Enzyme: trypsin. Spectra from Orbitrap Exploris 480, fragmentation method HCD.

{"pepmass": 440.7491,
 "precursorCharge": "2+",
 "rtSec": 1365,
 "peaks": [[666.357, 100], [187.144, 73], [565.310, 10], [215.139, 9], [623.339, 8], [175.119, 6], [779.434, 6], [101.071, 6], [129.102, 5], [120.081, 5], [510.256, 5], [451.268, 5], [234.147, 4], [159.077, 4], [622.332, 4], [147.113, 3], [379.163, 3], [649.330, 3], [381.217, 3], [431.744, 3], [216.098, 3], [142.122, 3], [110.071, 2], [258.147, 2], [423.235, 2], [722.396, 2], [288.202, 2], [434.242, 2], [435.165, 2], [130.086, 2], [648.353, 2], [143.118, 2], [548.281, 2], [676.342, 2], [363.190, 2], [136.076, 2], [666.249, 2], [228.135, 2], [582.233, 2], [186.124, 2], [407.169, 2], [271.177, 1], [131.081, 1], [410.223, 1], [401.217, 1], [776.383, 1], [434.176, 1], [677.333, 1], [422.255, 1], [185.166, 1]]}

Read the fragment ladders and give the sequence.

The neutral mass of the precursor (m/z 440.7491, 2+) is 879.484 Da.

y series (read from the C-terminus; start 19.018, water plus a proton):
y1 175.119: +156.101 = R
y2 288.202: +113.083 = L/I
y3 451.268: +163.066 = Y
y4 565.310: +114.042 = N
y5 666.357: +101.047 = T
y6 779.434: +113.077 = L/I
Between the last y ion and the whole peptide (MH+): 101.06 = T

Matched peptide: TITNYLR. Calculated mass: 879.481 Da. The mass differences alone cannot distinguish L from I.

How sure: confident
Peak labels: 175.119 y1, 288.202 y2, 451.268 y3, 565.310 y4, 666.357 y5, 779.434 y6, 215.139 b2, 271.177 y2-NH3, 434.242 y3-NH3, 548.281 y4-NH3, 648.353 y5-H2O, 649.330 y5-NH3, 381.217 y6-H2O++, 187.144 a2, 431.744 parent-H2O++, 216.098 internal-TN, 379.163 internal-TNY, 136.076 imm Y